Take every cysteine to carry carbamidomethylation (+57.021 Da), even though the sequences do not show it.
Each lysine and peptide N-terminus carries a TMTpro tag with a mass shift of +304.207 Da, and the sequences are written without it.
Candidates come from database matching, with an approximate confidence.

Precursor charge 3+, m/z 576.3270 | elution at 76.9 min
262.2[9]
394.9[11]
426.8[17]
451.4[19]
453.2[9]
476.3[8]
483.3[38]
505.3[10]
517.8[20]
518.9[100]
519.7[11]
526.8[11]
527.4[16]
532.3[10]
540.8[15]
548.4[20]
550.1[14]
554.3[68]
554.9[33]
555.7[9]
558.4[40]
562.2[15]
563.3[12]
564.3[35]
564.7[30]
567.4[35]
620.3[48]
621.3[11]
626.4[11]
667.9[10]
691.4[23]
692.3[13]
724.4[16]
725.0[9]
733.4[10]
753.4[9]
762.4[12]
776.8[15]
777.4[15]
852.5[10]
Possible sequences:
1) YDAVVIAAGSTISR, 99%
Calculated mass: 1725.9586 Da
Error: +0.3 ppm
Matched intensity: 50%
Source protein: Glutamate synthase [NADPH] small chain (KY5_2000c, A0A291Q648)
Residues: 230-243
Organism: Streptomyces formicae
Precursor neutral mass: 1725.959 Da
Residues whose order the peaks leave open: Y1-V4, G9-S10, T11-I12
Identified fragments:
262.2[9] (y2)
394.9[11] (unknown)
426.8[17] (unknown)
451.4[19] (unknown)
453.2[9] (unknown)
476.3[8] (y4)
483.3[38] (b6^2)
505.3[10] (unknown)
517.8[20] (unknown)
518.9[100] (b7^2)
519.7[11] (unknown)
526.8[11] (unknown)
527.4[16] (unknown)
532.3[10] (unknown)
540.8[15] (unknown)
548.4[20] (unknown)
550.1[14] (unknown)
554.3[68] (b8^2)
554.9[33] (unknown)
555.7[9] (unknown)
558.4[40] (unknown)
562.2[15] (unknown)
563.3[12] (unknown)
564.3[35] (unknown)
564.7[30] (unknown)
567.4[35] (unknown)
620.3[48] (y6)
621.3[11] (y6 iso1)
626.4[11] (b10^2 or a3)
667.9[10] (b11-18^2)
691.4[23] (y7)
692.3[13] (y7 iso1)
724.4[16] (b12-18^2)
725.0[9] (unknown)
733.4[10] (b12^2)
753.4[9] (b4)
762.4[12] (y8)
776.8[15] (b13^2)
777.4[15] (unknown)
852.5[10] (b5)

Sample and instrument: This one is from Streptomyces formicae. Protease for the digest: trypsin. The fragmentation method was CID, and the measurements were made on Orbitrap Eclipse. Fragment masses are of low resolution, good to about 0.5 m/z.